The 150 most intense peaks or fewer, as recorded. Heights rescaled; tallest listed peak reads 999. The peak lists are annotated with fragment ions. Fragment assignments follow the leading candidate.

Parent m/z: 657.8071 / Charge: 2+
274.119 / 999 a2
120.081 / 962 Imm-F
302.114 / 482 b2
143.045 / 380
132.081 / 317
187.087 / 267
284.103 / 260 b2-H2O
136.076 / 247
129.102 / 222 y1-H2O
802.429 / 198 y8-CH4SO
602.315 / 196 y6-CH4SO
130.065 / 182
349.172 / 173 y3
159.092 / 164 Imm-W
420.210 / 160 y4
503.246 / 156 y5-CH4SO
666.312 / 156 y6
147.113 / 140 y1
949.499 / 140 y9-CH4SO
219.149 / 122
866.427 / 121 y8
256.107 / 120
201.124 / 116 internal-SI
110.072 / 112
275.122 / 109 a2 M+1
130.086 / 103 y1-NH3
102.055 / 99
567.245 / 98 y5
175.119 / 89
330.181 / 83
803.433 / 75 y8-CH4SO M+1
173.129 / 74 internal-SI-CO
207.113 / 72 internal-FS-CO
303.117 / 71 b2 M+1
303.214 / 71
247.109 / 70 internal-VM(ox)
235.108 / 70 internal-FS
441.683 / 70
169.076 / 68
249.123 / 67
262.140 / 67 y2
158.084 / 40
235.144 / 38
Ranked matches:
* DWFSIVM(ox)ASDK | 0.99
Modifications: oxidation on M7
Chemical formula: C59H87N13O19S
Calculated mass: 1313.5962 Da
Share of listed intensity explained: 70%
Peptide ends: one end was not made by the enzyme
Residues the ladder does not order: D1-W2, S4-I5

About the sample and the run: The sample under study is from Rattus norvegicus. Recorded for this sample: method: nanoLC-MS/MS, data-dependent acquisition, label-free. Digestion of the proteins employed trypsin.